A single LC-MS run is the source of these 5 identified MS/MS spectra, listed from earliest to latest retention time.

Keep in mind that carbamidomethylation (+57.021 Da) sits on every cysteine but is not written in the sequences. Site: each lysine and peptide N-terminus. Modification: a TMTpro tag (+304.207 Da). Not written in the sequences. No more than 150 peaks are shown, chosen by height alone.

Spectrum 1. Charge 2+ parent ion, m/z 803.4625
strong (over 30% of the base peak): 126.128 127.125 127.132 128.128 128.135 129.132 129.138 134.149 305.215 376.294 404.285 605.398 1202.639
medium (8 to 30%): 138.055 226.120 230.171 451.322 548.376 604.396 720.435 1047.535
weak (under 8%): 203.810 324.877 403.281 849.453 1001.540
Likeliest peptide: VPQQEDGPK (99%)
Mods: only the fixed ones
Precursor error: +5.3 ppm
Explained intensity: 90%
Protein: General transcription factor IIF subunit 1 (Gtf2f1, Q3THK3)
Location: 291-299
Species: Mus musculus
Interpreted peaks: 126.128: tag reporter, 127.132: tag reporter, 128.135: tag reporter, 127.125: tag reporter, 129.138: tag reporter, 129.132: tag reporter, 128.128: tag reporter, 404.285: b1, 134.149: tag reporter, 376.294: a1, 605.398: y3, 305.215: whole tag, 1202.639: y8, 548.376: y2, 226.120: internal-PQ, 451.322: y1

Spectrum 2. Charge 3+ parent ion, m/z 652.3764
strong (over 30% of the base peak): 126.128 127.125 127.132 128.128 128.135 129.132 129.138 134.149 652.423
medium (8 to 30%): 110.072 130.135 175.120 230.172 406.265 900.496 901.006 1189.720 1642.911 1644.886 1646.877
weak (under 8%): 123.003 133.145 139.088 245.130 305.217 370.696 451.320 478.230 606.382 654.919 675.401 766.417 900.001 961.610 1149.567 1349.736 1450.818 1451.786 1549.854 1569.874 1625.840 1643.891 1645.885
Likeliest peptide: TVTCPMSGKPLR (90%)
Mods: only the fixed ones
Precursor error: +4.3 ppm
Explained intensity: 78%
Protein: Nitric oxide synthase-interacting protein (Nosip, Q9D6T0)
Location: 182-193
Species: Mus musculus
Interpreted peaks: 129.132: tag reporter, 134.149: tag reporter, 128.135: tag reporter, 128.128: tag reporter, 127.132: tag reporter, 127.125: tag reporter, 129.138: tag reporter, 126.128: tag reporter, 1189.720: y8, 175.120: y1, 406.265: b1, 130.135: tag reporter, 305.217: whole tag, 133.145: tag reporter, 606.382: b3, 1450.818: y10, 961.610: y6, 766.417: b4, 1549.854: y11, 1349.736: y9

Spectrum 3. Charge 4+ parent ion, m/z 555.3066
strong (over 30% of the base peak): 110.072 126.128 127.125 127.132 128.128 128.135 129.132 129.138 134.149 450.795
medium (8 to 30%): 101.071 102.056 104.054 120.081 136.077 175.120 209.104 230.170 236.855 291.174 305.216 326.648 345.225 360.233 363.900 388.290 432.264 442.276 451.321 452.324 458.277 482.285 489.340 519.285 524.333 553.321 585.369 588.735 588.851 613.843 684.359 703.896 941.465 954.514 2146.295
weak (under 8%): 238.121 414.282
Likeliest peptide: KYFETEQMAHAVR (99%)
Mods: only the fixed ones
Precursor error: +5.0 ppm
Explained intensity: 84%
Protein: F-BAR and double SH3 domains protein 2 (Fchsd2, Q3USJ8)
Location: 154-166
Species: Mus musculus
Interpreted peaks: 134.149: tag reporter, 127.132: tag reporter, 129.138: tag reporter, 126.128: tag reporter, 128.128: tag reporter, 129.132: tag reporter, 128.135: tag reporter, 127.125: tag reporter, 110.072: H immonium, 450.795: b2++, 442.276: b2-NH3++, 175.120: y1, 482.285: y4, 120.081: F immonium, 136.077: Y immonium, 588.851: b4++, 345.225: y3, 703.896: b6++, 102.056: E immonium, 553.321: y5, 101.071: Q immonium, 305.216: whole tag, 684.359: y6, 941.465: y8, 209.104: internal-AH, 104.054: M immonium, 524.333: b3++

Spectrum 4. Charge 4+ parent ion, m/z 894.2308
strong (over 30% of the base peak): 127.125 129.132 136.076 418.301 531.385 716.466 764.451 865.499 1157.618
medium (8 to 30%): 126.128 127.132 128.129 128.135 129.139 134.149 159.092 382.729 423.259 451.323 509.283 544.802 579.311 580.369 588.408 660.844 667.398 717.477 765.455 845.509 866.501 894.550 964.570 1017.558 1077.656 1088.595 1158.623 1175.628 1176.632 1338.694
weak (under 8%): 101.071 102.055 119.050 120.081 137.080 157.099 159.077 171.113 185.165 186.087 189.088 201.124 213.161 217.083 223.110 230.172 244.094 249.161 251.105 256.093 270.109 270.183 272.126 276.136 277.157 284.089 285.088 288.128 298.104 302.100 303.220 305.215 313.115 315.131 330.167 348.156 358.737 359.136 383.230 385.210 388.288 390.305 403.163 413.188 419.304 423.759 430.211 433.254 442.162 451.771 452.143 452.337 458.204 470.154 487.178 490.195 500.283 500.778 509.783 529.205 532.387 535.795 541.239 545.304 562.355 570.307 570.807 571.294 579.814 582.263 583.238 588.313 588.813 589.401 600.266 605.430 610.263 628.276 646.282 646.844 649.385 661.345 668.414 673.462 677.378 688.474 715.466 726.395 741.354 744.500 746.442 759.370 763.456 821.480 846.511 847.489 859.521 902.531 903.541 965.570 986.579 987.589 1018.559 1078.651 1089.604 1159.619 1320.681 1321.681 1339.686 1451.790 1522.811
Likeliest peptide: ILGQEGDASYLASEISTWDGVIVTPSEK (99%)
Mods: only the fixed ones
Precursor error: +5.4 ppm
Explained intensity: 77%
Protein: Interleukin enhancer-binding factor 2 (Ilf2, Q9CXY6)
Location: 329-356
Species: Mus musculus
Interpreted peaks: 764.451: y4, 136.076: Y immonium, 716.466: b4, 1157.618: b9-H2O, 531.385: b2, 865.499: y5, 418.301: b1, 129.132: tag reporter, 127.125: tag reporter, 128.135: tag reporter, 129.139: tag reporter, 134.149: tag reporter, 126.128: tag reporter, 127.132: tag reporter, 128.129: tag reporter, 451.323: y1, 765.455: y4 13C, 845.509: b5, 667.398: y3, 1017.558: b7, 1175.628: b9, 382.729: y4++, 964.570: y6, 1158.623: b9-H2O 13C, 1088.595: b8, 159.092: W immonium, 588.408: b3, 580.369: y2, 1077.656: y7, 866.501: y5 13C, 1338.694: b10, 1176.632: b9 13C, 902.531: b6, 1018.559: b7 13C, 305.215: whole tag, 846.511: b5 13C, 302.100: internal-EGD, 965.570: y6 13C, 433.254: y5++, 532.387: b2 13C, 1320.681: b10-H2O, 102.055: E immonium, 390.305: a1, 272.126: internal-DGV, 217.083: internal-SE, 419.304: b1 13C, 1089.604: b8 13C, 284.089: internal-EGD-H2O, 1159.619: b9-H2O 13C2, 1339.686: b10 13C, 746.442: y4-H2O, 201.124: internal-IS, 1451.790: b11, 383.230: y4++ 13C, 277.157: internal-YL, 213.161: internal-VI, 385.210: internal-DGVI, 249.161: internal-YL-CO, 359.136: internal-WDG, 223.110: internal-SY-CO, 137.080: Y immonium 13C, 186.087: internal-GQ, 1078.651: y7 13C, 315.131: internal-GQE, 251.105: internal-SY, 458.204: internal-WDGV, 847.489: y5-H2O, 688.474: a4, 171.113: internal-LG, 159.077: internal-AS, 1321.681: b10-H2O 13C, 157.099: internal-GV, 903.541: b6 13C, 101.071: Q immonium, 185.165: internal-VI-CO, 562.355: y2-H2O, 330.167: internal-SEI, 649.385: y3-H2O, 1522.811: b12, 403.163: internal-TWD, 490.195: internal-STWD, 189.088: internal-ST, 270.183: internal-GVI, 244.094: internal-GDA

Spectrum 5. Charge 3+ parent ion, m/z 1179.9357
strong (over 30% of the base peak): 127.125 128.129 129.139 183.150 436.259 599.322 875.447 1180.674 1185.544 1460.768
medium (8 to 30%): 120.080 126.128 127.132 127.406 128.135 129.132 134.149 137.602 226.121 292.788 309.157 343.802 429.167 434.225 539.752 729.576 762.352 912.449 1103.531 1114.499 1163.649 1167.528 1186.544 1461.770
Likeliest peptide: MYPTDDSAPLPAGTLDQPLFEVIQEAMQR (90%)
Mods: only the fixed ones
Precursor error: +10.2 ppm
Explained intensity: 77%
Protein: Glycogen debranching enzyme (Agl, F8VPN4)
Location: 1182-1210
Species: Mus musculus
Interpreted peaks: 599.322: b2, 1185.544: b8, 1460.768: y12, 129.139: tag reporter, 436.259: b1, 875.447: y7, 127.125: tag reporter, 128.129: tag reporter, 126.128: tag reporter, 128.135: tag reporter, 127.132: tag reporter, 762.352: y6, 1461.770: y12 13C, 129.132: tag reporter, 1186.544: b8 13C, 1114.499: b7, 912.449: b5, 429.167: internal-PTDD, 134.149: tag reporter, 434.225: y3, 1167.528: b8-H2O, 226.121: internal-QP, 120.080: F immonium

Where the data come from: The sample comes from Mus musculus. Medial prefrontal cortex lysed in SDS buffer with protease inhibitors, reduced with DTT, alkylated with iodoacetamide, acetone precipitated, digested, TMT labelled; LC-MS/MS on Orbitrap Fusion Lumos. Proteins were cut into peptides with trypsin. Acquisition instrument: Orbitrap Fusion Lumos.